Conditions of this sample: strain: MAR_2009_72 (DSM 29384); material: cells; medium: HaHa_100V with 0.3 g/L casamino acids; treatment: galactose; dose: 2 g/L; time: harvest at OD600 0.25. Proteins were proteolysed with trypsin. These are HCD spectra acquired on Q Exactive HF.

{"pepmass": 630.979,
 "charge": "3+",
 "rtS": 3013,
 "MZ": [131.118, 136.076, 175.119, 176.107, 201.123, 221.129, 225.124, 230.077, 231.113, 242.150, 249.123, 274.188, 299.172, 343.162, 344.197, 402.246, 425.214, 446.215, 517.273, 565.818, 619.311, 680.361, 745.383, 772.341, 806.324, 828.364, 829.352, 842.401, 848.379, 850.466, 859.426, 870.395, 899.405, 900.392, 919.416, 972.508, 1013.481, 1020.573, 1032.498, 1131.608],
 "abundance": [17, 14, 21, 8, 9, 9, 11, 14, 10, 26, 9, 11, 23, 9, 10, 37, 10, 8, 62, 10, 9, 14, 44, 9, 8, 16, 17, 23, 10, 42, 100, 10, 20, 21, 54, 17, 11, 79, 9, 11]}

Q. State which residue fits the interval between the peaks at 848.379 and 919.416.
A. The gap equals 71.037 and corresponds to alanine (A), which has a residue mass of 71.037.

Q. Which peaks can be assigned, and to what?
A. 175.119 y1 +R; 274.188 y2 +V; 402.246 y3 +Q; 517.273 y4 +D; 745.383 y6 +DL; 859.426 y7 +N; 972.508 y8 +I; 619.311 b5; 848.379 b8 +GDG; 919.416 b9 +A; 1032.498 b10 +I; 842.401 y7-NH3; 230.077 ND internal; 242.150 GAI internal; 299.172 AIN internal; 343.162 IND internal

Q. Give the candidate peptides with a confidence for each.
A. FKDIN[+0.9840]GDGAINDLDQVR
Confidence: 0.95